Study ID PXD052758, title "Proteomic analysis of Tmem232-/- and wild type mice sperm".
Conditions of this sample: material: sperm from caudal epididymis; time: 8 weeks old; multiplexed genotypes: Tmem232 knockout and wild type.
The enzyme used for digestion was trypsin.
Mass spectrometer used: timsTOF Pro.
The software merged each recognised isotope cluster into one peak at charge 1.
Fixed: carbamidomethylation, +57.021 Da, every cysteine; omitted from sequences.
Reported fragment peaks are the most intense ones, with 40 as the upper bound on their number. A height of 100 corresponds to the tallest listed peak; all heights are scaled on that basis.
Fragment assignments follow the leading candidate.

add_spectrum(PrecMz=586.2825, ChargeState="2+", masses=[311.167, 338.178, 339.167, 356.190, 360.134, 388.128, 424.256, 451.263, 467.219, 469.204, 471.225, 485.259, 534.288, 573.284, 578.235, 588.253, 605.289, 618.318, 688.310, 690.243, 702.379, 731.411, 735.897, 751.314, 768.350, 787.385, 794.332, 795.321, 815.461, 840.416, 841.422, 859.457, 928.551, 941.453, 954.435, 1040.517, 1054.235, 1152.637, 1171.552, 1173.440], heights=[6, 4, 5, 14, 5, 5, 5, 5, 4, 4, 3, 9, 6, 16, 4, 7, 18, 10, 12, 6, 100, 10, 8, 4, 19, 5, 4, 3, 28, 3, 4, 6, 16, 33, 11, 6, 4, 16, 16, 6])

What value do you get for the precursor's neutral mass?
1170.550 Da, i.e. (m/z − 1.00728) × 2.

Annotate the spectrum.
{"573.284": "y5", "688.310": "y6 +D", "787.385": "y7 +V", "941.453": "y9 +GP", "471.225": "y9^2", "1040.517": "y10 +V", "1171.552": "precursor"}

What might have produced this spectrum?
* MVGPVDPEEAK (very high, 99%)